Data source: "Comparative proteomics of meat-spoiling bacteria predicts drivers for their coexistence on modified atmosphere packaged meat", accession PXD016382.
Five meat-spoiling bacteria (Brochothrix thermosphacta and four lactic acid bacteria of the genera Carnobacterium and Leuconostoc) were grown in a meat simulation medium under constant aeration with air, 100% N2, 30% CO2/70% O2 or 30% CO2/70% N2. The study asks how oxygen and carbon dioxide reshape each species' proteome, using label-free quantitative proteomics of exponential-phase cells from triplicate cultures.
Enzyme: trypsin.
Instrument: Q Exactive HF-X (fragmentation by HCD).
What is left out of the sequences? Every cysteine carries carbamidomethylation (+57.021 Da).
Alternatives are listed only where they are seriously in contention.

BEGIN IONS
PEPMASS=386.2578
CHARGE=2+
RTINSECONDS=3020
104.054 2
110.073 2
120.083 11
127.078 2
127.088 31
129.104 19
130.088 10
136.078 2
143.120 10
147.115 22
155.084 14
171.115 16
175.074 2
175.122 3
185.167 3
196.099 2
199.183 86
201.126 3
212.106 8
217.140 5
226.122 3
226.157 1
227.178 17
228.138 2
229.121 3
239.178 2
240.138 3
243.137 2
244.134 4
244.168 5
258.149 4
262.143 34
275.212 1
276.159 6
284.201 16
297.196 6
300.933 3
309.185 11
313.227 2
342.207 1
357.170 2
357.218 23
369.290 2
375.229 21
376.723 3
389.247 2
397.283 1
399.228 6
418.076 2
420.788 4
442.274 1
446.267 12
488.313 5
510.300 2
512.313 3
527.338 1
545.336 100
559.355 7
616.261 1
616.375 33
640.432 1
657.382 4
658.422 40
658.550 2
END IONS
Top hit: LLGLLDK - firm
Chemical formula: C36H66N8O10; Monoisotopic mass: 770.4902 Da; Precursor mass error: +14.1 ppm; Intensity explained: 67%; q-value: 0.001; Measured neutral mass: 770.501 Da; Residues the ladder does not order: none
Annotation:
129.104: y1-18
130.088: y1-17
143.120: LG-28 internal
147.115: y1
171.115: LG internal
199.183: a2
201.126: LD-28 internal
227.178: b2
229.121: LD internal
244.134: y2-18
262.143: y2
284.201: b3
342.207: LLD internal
357.218: y3-18
369.290: a4
375.229: y3
397.283: b4
399.228: GLLD internal
488.313: y4
545.336: y5
658.422: y6